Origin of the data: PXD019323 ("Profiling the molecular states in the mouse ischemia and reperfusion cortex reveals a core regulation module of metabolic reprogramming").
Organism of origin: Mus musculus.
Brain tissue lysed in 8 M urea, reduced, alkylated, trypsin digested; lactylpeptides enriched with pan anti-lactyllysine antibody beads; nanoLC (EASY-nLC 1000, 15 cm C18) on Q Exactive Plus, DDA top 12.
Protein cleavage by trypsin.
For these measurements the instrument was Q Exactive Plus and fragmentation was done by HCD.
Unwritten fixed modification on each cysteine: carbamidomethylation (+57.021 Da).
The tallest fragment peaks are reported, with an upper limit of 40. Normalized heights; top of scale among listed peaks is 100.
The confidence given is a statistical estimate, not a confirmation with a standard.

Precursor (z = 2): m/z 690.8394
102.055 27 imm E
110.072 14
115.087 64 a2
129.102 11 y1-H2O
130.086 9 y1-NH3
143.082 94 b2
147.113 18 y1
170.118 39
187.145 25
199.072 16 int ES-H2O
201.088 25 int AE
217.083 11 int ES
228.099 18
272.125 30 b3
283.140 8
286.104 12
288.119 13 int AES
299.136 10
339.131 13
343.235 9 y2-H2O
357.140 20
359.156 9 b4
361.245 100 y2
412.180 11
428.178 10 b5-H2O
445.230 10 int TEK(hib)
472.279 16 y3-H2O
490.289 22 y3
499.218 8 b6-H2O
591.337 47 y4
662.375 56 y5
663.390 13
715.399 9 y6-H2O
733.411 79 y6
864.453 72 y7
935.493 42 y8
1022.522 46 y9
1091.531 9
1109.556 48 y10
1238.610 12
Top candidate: AAESSAMAATEK(hib)K
Est. probability: 0.90
Chemical formula: C56H97N15O23S
Monoisotopic mass: 1379.6602 Da
Mass error: +2.9 ppm
Share of listed intensity explained: 82%
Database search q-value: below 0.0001
Protein match: NADH dehydrogenase [ubiquinone] 1 alpha subcomplex subunit 7 (Ndufa7, Q9Z1P6)
Precursor neutral mass: 1379.664 Da
Order not fixed by the main ion series: none